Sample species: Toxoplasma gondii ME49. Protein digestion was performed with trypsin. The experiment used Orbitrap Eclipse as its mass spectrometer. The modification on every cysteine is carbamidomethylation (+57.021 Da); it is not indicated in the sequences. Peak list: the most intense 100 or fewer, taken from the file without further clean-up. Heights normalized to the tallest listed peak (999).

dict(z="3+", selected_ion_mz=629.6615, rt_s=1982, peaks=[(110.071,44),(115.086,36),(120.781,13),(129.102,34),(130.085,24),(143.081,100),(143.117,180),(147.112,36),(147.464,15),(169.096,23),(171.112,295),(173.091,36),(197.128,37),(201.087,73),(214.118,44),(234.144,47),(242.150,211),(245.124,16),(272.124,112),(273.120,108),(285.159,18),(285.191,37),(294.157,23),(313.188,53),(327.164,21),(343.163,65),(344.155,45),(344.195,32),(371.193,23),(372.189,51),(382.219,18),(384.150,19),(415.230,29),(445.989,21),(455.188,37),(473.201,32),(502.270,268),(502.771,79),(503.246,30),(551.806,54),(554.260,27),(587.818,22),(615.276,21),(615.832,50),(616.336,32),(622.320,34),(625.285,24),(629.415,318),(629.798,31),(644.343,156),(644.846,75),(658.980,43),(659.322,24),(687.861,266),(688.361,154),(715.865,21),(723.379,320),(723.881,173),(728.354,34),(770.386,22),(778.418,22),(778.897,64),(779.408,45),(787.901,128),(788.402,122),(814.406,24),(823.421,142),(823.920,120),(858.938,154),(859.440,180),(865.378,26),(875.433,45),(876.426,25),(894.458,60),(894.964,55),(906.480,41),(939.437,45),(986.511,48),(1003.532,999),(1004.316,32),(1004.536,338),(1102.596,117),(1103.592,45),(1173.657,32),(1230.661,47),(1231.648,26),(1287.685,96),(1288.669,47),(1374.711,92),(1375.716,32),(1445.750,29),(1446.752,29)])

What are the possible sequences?
VAAAEASGGAVPQRPSGFSK
Est. probability: 99%

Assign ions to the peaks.
internal AA-CO at 115.086, y1-H2O at 129.102, y1-NH3 at 130.085, internal AA at 143.081, a2 at 143.117, y1 at 147.112, b2 at 171.112, internal AE-CO at 173.091, internal VP at 197.128, internal AE at 201.087, internal AAA at 214.118, y2 at 234.144, b3 at 242.150, internal AAE at 272.124, internal ASGG at 273.120, internal GGAV at 285.159, a4 at 285.191, b4 at 313.188, internal AAAE at 343.163, internal PQR at 382.219, y9++ at 502.270, y9++ isotope at 502.771, y10++ at 551.806, y12++ at 615.832, y12++ isotope at 616.336, y6 at 622.320, y13++ at 644.343, y13++ isotope at 644.846, y14++ at 687.861, y14++ isotope at 688.361, y15++ at 723.379, y15++ isotope at 723.881, y7 at 778.418, y16-H2O++ at 778.897, y16++ at 787.901, y16++ isotope at 788.402, y17-H2O++ at 814.406, y17++ at 823.421, y17++ isotope at 823.920, y18++ at 858.938, y18++ isotope at 859.440, y19++ at 894.458, y19++ isotope at 894.964, y8 at 906.480, y9-NH3 at 986.511, y9 at 1003.532, y9 isotope at 1004.536, y10 at 1102.596, y10 isotope at 1103.592, y12 at 1230.661, y13 at 1287.685, y14 at 1374.711, y14 isotope at 1375.716, y15 at 1445.750, y15 isotope at 1446.752